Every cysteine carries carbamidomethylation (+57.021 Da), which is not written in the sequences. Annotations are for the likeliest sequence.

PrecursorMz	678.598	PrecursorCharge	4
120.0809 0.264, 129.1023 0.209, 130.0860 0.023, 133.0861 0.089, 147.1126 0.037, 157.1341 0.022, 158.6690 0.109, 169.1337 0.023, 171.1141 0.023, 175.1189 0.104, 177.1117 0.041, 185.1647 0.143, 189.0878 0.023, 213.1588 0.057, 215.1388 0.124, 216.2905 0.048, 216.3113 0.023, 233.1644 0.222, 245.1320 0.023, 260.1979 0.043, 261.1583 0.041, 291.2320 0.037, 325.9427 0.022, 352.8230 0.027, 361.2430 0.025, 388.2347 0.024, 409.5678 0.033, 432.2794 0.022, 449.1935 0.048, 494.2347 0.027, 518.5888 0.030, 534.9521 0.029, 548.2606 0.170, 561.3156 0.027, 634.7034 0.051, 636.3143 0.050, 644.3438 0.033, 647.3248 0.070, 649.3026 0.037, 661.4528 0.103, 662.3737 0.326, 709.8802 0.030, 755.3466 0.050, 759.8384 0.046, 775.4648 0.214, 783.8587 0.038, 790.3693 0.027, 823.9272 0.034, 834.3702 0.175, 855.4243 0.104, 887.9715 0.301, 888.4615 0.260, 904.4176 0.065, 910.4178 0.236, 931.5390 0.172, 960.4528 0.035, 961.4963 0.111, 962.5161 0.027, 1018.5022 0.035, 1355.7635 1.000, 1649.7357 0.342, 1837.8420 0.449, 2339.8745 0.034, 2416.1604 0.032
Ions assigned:
147.1126: y1 +K
260.1979: y2 +I
361.2430: y3 +T
432.2794: y4 +A
561.3156: y5 +E
662.3737: y6 +T
775.4648: y7 +I
388.2347: y7++
931.5390: y9 +GV
709.8802: y14++
189.0878: b2 +ST
755.3466: b14++
783.8587: b15++ +G
834.3702: b16++ +T
1837.8420: b18 +LG
129.1023: y1-H2O
130.0860: y1-NH3
1649.7357: b16-H2O
910.4178: b18-H2O++
120.0809: Imm-F
Proposed peptide: STGPDIHHFIMGSEGTLGVITEATIK, 99%
Mods: none; Formula: C119H191N31O39S; Monoisotopic mass: 2710.3636 Da; Share of listed intensity explained: 41%; Backbone bonds with an ion: 14 of 25; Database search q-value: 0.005; From protein: Alkyldihydroxyacetonephosphate synthase, peroxisomal (AGPS, O00116); Protein positions: 355-380; Protein's organism: Homo sapiens; Cleavage: one end was not made by the enzyme; Order not shown by the fragments: S1-T2, G3-G12, S13-E14

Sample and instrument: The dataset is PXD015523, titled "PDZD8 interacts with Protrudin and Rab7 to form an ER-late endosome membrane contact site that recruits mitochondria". The sample is from Homo sapiens. The digesting enzyme was trypsin. MS used: Q Exactive Plus. Charge deconvolution was applied to those fragments whose charge was readable.